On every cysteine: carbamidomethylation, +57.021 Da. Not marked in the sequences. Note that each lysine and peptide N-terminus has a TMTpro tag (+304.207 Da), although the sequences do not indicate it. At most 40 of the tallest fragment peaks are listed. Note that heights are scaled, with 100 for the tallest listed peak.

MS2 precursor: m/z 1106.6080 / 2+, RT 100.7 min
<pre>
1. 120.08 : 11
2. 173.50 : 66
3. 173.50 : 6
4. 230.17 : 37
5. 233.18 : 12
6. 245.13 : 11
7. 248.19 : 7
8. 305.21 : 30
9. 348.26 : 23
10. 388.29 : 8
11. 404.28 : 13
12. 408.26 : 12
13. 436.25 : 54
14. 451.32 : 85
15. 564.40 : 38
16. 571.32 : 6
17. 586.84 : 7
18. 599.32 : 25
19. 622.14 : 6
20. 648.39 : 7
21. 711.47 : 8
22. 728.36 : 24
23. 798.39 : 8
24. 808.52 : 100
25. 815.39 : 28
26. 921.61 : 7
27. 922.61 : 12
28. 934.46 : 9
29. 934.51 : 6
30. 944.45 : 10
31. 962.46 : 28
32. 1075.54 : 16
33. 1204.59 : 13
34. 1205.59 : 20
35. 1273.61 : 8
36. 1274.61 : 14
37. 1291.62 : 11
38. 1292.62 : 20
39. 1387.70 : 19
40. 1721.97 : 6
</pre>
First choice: MYESFIESLPFLK - 0.90
Theoretical neutral mass: 2211.2147 Da
Error: -6.0 ppm
Explained intensity: 64%
From protein: cAMP-dependent protein kinase type II-beta regulatory subunit (Prkar2b, P12369)
Protein's organism: Rattus norvegicus
Precursor neutral mass: 2211.201 Da
Residues whose order the peaks leave open: none
Peak annotations: 808.52 is y4, 451.32 is y1, 436.25 is b1, 564.40 is y2, 305.21 is cleaved tag, 815.39 is b4, 962.46 is b5, 599.32 is b2, 728.36 is b3, 1075.54 is b6, 1204.59 is b7, 408.26 is a1, 120.08 is imm(F), 245.13 is PF internal, 1291.62 is b8, 944.45 is b5-H2O, 934.46 is a5, 1273.61 is b8-H2O, 711.47 is y3, 921.61 is y5, 571.32 is a2

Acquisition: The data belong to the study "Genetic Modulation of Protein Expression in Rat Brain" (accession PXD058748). The sample was obtained from Rattus norvegicus. Conditions of this sample: material: whole brain. Digested with trypsin. Which instrument and fragmentation? Orbitrap Fusion and HCD.